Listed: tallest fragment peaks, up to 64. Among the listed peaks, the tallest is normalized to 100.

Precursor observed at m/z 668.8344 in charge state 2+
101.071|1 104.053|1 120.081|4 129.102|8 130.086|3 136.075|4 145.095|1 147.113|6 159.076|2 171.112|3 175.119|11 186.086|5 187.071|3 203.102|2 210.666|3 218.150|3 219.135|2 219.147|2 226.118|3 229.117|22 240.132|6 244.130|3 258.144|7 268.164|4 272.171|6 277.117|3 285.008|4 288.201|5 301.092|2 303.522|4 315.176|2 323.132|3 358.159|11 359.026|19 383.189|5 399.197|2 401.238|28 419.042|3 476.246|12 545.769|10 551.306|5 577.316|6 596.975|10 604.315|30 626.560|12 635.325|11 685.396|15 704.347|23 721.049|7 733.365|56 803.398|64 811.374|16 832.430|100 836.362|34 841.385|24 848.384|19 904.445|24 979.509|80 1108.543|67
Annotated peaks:
m/z 147.113: y1+ +K
m/z 733.365: y6+
m/z 832.430: y7+ +V
m/z 979.509: y8+ +F
m/z 1108.543: y9+ +E
m/z 229.117: b2+ +DL
m/z 358.159: b3+ +E
m/z 129.102: y1-H2O+
m/z 130.086: y1-NH3+
m/z 258.144: y2-H2O+
m/z 545.769: y9-H2O++
m/z 277.117: internal EF
m/z 120.081: immonium F
Possible sequences:
  DLEFVEKAEEK (secure, 99%)
Molecular formula: C59H93N13O22 | Error: -1.2 ppm | Explained intensity: 45% | Cleavages seen: 5 of 10 | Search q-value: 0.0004 | Species: Chlamydomonas reinhardtii

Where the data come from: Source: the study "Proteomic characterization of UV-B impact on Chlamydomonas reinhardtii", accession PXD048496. Species sampled: Chlamydomonas reinhardtii. Sample details: material: cells, membrane-enriched pellet; treatment: control (UV-B blocked); time: 16 h; medium: High Salt Medium. For digestion, trypsin was used. MS used: Q Exactive HF.